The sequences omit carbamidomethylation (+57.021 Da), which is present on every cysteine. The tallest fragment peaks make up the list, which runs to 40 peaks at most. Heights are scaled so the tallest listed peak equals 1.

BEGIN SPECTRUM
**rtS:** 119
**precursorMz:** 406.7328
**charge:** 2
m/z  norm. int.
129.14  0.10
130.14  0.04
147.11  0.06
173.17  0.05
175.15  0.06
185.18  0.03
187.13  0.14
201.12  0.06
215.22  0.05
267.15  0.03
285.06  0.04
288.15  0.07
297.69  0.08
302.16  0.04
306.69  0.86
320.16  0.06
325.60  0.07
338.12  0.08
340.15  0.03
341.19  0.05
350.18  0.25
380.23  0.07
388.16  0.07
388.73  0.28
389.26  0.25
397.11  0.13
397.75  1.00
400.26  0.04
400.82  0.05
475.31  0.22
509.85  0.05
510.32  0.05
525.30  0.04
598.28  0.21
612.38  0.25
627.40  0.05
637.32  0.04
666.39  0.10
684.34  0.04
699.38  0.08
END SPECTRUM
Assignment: LSHSQLK (very strong)
Formula: C35H61N11O11
Precursor mass error: -5.1 ppm
Protein: Altered inheritance of mitochondria protein 24, mitochondrial (AB1Y20_002566, A0AB34J9F1)
Taxon: Prymnesium parvum
Measured neutral mass: 811.451 Da
Residues the ladder does not order: Q5-L6
Matched peaks: 397.75 (p-18^2+), 306.69 (y5^2+), 612.38 (y5), 350.18 (y6^2+), 475.31 (y4), 129.14 (y1-18), 666.39 (b6), 699.38 (y6), 338.12 (b3), 388.16 (y3), 147.11 (y1), 320.16 (b3-18), 201.12 (b2), 173.17 (a2), 525.30 (a5)

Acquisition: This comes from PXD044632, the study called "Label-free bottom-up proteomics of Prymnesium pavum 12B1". Sample origin: Prymnesium parvum. Experimental condition: strain: 12B1; material: lyophilized cell pellet; extract: tryptic peptides (urea/SDS lysate). For digestion, trypsin was used. The measurements used Orbitrap Fusion as the mass spectrometer and CID for fragmentation. Fragment tolerance: 0.5 m/z.